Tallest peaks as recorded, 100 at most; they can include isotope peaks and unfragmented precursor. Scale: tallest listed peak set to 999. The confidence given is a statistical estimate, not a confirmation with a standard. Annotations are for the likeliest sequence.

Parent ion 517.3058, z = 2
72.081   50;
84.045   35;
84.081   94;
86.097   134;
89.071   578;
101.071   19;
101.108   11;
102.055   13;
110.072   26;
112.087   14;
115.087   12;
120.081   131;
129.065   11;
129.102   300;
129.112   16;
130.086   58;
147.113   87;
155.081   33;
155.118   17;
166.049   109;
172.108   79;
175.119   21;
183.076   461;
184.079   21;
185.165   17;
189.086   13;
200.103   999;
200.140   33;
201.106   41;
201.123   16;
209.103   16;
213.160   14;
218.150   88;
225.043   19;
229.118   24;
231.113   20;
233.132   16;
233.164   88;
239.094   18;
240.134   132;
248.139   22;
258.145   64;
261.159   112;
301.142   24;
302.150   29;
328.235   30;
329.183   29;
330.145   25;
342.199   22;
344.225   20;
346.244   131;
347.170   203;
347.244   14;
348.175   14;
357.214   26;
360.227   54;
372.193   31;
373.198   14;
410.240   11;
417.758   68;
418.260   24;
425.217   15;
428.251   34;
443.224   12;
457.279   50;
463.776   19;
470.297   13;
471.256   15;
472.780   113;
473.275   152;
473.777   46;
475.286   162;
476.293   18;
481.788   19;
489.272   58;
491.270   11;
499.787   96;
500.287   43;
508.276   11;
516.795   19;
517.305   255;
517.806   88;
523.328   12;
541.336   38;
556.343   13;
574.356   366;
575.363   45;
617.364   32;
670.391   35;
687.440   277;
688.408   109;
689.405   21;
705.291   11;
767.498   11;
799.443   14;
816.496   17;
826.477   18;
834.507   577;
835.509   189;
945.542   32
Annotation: y1 +K 147.113 | y2 +A 218.150 | y3 +K 346.244 | y4 +E 475.286 | y5 +V 574.356 | y6 +L 687.440 | y6^2 344.225 | y7 +F 834.507 | y7^2 417.758 | y8^2 +Q 481.788 | b2 +AQ 200.103 | b3 +F 347.170 | y1-H2O 129.102 | y1-NH3 130.086 | y2-H2O 200.140 | y2-NH3 201.123 | y3-H2O 328.235 | y4-H2O 457.279 | y5-H2O 556.343 | y7-H2O 816.496 | y8-NH3 945.542 | y8-H2O^2 472.780 | y8-NH3^2 473.275 | b2-NH3 183.076 | b3-NH3 330.145 | b4-NH3 443.224 | a2 172.108 | precursor^2 517.305 | int(LV-CO) 185.165 | int(LV) 213.160 | int(VE) 229.118 | int(FL-CO) 233.164 | int(EK-H2O) 240.134 | int(EK) 258.145 | int(FL) 261.159 | int(EKA) 329.183 | int(VEK) 357.214 | int(FLV) 360.227 | int(VEKA) 428.251 | int(LVEK) 470.297 | int(FLVE) 489.272 | Imm-V 72.081 | Imm-E-H2O 84.045 | Imm-K-NH3 84.081 | Imm-L/I 86.097 | Imm-Q 101.071 | Imm-K 101.108 | Imm-E 102.055 | Imm-F 120.081 | b2-NH3 iso1 184.079 | b2 iso1 201.106 | y3 iso1 347.244 | b3 iso1 348.175 | y7^2 iso1 418.260 | y8-NH3^2 iso1 473.777 | y4 iso1 476.293 | precursor^2 iso1 517.806 | y5 iso1 575.363 | y7 iso1 835.509
Rank 1: AQFLVEKAK - 0.99
Modifications: none
Precursor error: +0.3 ppm
Explained intensity: 79%
Species: Homo sapiens
Neutral mass: 1032.597 Da

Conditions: Species in the dataset: Homo sapiens and Mus musculus. Protease for the digest: trypsin. Measurements were performed with Q Exactive as the instrument.